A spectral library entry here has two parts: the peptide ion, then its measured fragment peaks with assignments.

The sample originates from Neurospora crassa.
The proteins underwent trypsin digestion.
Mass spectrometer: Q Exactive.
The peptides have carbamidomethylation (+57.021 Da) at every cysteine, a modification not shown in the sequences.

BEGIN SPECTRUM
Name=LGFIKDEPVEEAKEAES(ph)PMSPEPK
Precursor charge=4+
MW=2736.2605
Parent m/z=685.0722
# 质荷比	相对强度	归属
102.056	129	imm E
120.081	598	imm F
129.103	823	y1-H2O
130.087	54	y1-NH3
140.995	58
143.118	71	a2
147.113	129	y1
167.082	57
169.134	92
171.113	172	b2
199.108	57	int. EP-CO
200.139	104	int. AK
219.006	62
226.155	180	y2-H2O
227.102	107	int. EP
233.165	90
240.135	51
242.186	65	int. IK
244.166	1000	y2
259.093	54	int. EE
318.182	218	b3
355.201	81	y3-H2O
365.691	63
403.271	61
450.745	137	b8++
470.267	234	y4
539.279	55	y5-H2O
557.295	262	y5
569.270	58
674.390	51	b6
688.333	65	y6
690.344	65
785.394	134	y7
787.401	112
803.432	226	b7
820.880	53	y15-H3PO4++
854.405	55	y8-H3PO4
983.445	62	y9-H3PO4
1054.486	91	y10-H3PO4
1183.533	72	y11-H3PO4
END SPECTRUM
Probability: 99%